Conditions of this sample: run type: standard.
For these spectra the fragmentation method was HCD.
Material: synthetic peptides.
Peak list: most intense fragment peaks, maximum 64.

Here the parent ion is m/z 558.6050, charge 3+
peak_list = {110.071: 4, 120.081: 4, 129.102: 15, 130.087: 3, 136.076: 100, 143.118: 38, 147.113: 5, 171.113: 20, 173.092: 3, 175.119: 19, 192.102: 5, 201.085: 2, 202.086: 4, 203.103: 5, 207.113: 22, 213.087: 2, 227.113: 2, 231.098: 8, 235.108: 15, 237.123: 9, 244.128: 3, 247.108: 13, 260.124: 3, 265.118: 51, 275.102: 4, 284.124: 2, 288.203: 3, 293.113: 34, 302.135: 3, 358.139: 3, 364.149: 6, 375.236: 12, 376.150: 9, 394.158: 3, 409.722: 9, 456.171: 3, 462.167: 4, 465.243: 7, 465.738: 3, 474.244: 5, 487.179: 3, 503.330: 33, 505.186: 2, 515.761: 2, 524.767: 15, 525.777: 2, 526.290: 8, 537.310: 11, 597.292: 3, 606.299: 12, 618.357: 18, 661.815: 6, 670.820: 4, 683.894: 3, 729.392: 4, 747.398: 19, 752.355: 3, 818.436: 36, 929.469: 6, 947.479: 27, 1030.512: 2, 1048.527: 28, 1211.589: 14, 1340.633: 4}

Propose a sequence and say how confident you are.
1. VAYEYTEAEDKSIR 0.99

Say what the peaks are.
175.119: y(1), 288.203: y(2), 375.236: y(3), 503.330: y(4), 618.357: y(5), 747.398: y(6), 818.436: y(7), 409.722: y(7) 2+, 947.479: y(8), 474.244: y(8) 2+, 1048.527: y(9), 524.767: y(9) 2+, 1211.589: y(10), 606.299: y(10) 2+, 1340.633: y(11), 670.820: y(11) 2+, 752.355: y(12) 2+, 171.113: b(2), 729.392: y(6)-H2O, 929.469: y(8)-H2O, 465.243: y(8)-H2O 2+, 1030.512: y(9)-H2O, 515.761: y(9)-H2O 2+, 597.292: y(10)-H2O 2+, 661.815: y(11)-H2O 2+, 143.118: a(2), 173.092: int. EA-CO, 201.085: int. EA, 203.103: int. TE-CO, 207.113: int. AY-CO, 213.087: int. TE-H2O, 231.098: int. TE, 235.108: int. AY, 237.123: int. YT-CO, 244.128: int. DK, 247.108: int. YT-H2O, 265.118: int. YT, 275.102: int. YE-H2O, 284.124: int. TEA-H2O, 293.113: int. YE, 302.135: int. TEA, 364.149: int. AYE, 376.150: int. EYT-H2O, 394.158: int. EYT, 136.076: imm. Y

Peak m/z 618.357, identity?
The peak at m/z 618.357 is assigned to y(5), which represents the last 5 residues (DKSIR), charge 1+.

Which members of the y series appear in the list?
y1, y2, y3, y4, y5, y6, y7, y8, y9, y10, y11 and y12.

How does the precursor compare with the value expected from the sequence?
The expected m/z is 558.6054, making the error -0.8 ppm.

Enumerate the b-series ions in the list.
b2.